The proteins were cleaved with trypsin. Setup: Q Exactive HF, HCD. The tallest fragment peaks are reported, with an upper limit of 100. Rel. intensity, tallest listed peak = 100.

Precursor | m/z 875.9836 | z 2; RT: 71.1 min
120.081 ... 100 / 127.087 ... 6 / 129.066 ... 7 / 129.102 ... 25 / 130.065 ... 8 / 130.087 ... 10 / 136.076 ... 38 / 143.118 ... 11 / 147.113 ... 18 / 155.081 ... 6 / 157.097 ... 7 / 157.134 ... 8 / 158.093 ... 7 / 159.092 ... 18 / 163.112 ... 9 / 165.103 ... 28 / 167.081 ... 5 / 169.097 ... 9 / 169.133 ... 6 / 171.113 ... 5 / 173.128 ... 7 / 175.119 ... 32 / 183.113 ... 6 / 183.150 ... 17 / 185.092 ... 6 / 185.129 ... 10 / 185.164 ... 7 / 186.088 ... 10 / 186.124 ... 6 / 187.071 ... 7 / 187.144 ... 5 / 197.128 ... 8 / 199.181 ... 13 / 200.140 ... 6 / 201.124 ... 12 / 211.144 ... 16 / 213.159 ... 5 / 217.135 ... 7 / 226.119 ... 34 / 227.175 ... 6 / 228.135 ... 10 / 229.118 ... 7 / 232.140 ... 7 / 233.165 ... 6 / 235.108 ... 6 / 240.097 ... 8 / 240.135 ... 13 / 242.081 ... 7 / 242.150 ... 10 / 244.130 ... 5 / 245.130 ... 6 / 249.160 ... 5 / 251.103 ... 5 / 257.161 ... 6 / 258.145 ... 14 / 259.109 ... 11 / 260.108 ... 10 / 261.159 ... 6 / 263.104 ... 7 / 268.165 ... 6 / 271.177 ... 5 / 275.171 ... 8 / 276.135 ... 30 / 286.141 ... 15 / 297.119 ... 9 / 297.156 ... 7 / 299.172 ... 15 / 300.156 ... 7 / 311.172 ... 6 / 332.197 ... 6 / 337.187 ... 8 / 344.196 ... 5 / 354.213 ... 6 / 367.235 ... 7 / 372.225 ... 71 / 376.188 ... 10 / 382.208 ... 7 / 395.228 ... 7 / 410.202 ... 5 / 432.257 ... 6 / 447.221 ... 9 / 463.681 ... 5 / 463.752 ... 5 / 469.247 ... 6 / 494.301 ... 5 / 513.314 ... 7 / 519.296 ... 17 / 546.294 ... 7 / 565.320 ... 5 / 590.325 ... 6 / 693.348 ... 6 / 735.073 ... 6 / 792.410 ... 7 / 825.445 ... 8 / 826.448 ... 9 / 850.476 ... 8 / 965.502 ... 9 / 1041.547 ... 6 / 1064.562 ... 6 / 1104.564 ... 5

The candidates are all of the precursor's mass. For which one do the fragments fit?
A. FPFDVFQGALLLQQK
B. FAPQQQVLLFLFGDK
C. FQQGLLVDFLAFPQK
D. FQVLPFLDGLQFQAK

C - FQQGLLVDFLAFPQK.

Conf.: confident, 99%
Assigned peaks:
y1: 147.113
y2: 275.171
y3: 372.225
y4: 519.296
y5: 590.325
y7: 850.476
y8: 965.502
y9: 1064.562
b2: 276.135
y1-H2O: 129.102
y1-NH3: 130.087
y2-H2O: 257.161
y2-NH3: 258.145
y3-H2O: 354.213
b2-NH3: 259.109
internal-QGL: 299.172
internal-FLA: 332.197
internal-DFL: 376.188
internal-DFLA: 447.221
F immonium: 120.081